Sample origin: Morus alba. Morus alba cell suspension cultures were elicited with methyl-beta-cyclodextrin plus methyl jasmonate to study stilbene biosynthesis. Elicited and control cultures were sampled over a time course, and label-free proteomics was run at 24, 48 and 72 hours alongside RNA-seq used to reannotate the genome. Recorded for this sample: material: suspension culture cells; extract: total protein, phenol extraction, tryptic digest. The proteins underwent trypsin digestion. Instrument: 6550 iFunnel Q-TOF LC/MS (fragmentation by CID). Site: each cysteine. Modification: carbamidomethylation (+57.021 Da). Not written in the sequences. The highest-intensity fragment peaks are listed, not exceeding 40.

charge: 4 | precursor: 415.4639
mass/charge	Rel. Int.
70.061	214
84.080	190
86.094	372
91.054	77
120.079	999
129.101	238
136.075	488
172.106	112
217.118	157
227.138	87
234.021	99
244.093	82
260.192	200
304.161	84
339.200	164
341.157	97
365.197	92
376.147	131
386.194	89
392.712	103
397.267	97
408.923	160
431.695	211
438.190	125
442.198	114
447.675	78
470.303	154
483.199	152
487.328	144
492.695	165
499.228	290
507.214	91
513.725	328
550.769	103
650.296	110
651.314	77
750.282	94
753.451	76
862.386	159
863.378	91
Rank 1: LHHFDPDYFNIKI, 0.90
Chemical formula: C80H111N19O20 | Matched intensity: 46% | Cleavages seen: 4 of 12 | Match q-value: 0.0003 | Order taken from the database: L1-D5, P6-D7, Y8-F9, N10-I11, K12-I13
Fragment annotation: 84.08 -> imm. K-NH3, 86.09 -> imm. L/I, 120.08 -> imm. F, 136.08 -> imm. Y, 260.19 -> y2, 376.15 -> int. PDY, 431.70 -> b7 2+, 470.30 -> y4-NH3, 487.33 -> y4, 650.30 -> b5, 862.39 -> b7